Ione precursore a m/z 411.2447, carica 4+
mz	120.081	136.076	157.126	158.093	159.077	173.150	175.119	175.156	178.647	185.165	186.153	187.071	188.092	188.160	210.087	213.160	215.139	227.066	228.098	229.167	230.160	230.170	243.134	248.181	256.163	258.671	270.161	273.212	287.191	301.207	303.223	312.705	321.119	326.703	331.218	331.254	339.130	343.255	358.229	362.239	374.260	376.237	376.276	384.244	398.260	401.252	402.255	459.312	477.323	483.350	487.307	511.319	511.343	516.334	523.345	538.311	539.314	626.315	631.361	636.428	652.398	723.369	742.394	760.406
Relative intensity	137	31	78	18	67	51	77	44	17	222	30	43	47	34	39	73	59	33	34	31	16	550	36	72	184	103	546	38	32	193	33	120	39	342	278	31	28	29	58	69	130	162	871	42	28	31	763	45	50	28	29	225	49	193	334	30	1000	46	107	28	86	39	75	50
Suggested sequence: (tmt)-TAHIVLEDGTK(tmt)
Estimated probability: 0.99
Other contenders: none found
Calculated monoisotopic mass: 1640.9503 Da | Mass error: -0.4 ppm | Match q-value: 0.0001 | From protein: Carbamoyl-phosphate synthase [ammonia], mitochondrial (Cps1, Q8C196) | Precursor neutral mass: 1640.950 Da | Residues the ladder does not order: L6-G9
Peak labels: 376.276 -> y1; 477.323 -> y2; 331.218 -> b1; 402.255 -> b2; 539.314 -> b3; 270.161 -> b3(2+); 652.398 -> b4; 326.703 -> b4(2+); 376.237 -> b5(2+); 459.312 -> y2-H2O; 230.160 -> y2-H2O(2+); 516.334 -> y3-H2O; 258.671 -> y3-H2O(2+); 631.361 -> y4-H2O; 760.406 -> y5-H2O; 384.244 -> b2-H2O; 303.223 -> a1; 374.260 -> a2; 511.319 -> a3; 159.077 -> int GT; 185.165 -> int IV-CO; 213.160 -> int IV; 215.139 -> int LE-CO; 243.134 -> int LE; 230.170 -> cleaved tag

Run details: Source species: Mus musculus. Conditions of this sample: material: liver. Digest: trypsin. Measured on Q Exactive HF.